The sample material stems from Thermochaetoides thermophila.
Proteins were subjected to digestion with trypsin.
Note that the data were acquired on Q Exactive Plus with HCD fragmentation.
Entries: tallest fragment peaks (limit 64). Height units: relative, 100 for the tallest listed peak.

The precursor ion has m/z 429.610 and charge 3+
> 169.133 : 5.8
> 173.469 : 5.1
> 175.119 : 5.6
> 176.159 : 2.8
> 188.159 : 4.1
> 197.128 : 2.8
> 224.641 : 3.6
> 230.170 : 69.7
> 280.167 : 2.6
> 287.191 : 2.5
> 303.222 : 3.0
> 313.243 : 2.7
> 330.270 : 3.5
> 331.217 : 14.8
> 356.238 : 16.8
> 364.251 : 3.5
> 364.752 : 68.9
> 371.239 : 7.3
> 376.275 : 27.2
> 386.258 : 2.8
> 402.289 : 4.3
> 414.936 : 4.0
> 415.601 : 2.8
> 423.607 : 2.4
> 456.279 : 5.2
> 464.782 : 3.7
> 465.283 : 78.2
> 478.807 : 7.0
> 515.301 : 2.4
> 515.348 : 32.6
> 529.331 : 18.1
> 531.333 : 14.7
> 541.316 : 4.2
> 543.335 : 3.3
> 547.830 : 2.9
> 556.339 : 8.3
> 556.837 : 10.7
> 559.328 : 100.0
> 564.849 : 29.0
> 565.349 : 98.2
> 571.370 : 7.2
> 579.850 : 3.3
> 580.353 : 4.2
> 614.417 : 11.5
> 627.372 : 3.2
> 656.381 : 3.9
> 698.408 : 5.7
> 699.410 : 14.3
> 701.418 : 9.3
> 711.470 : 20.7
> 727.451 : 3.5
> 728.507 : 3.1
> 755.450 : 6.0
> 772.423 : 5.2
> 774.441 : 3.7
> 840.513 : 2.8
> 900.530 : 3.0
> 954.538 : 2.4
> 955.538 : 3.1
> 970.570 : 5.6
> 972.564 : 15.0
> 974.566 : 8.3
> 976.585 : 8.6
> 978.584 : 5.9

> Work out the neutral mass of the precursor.
1285.808 Da, calculated as (m/z − 1.00728) × 3.

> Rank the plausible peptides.
1. (+229.16)-TVEPVRK(+229.16) [98%]

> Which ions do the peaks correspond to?
y1 at 376.275, y4++ at 364.752, y6++ at 478.807, b1 at 331.217, b3 at 559.328, b4 at 656.381, b5 at 755.450, b6++ at 456.279, y2-NH3 at 515.348, y3-NH3 at 614.417, y4-NH3 at 711.470, y4-NH3++ at 356.238, y5-NH3 at 840.513, b3-H2O at 541.316, a1 at 303.222, a2 at 402.289, a3 at 531.333, a5 at 727.451, precursor-H2O+++ at 423.607, int. PV-CO at 169.133, int. PV at 197.128, whole tag at 230.170

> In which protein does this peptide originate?
Iron-sulfur cluster biogenesis chaperone, mitochondrial (CTHT_0033740, G0S5V3, Chaetomium thermophilum), residues 350 to 356.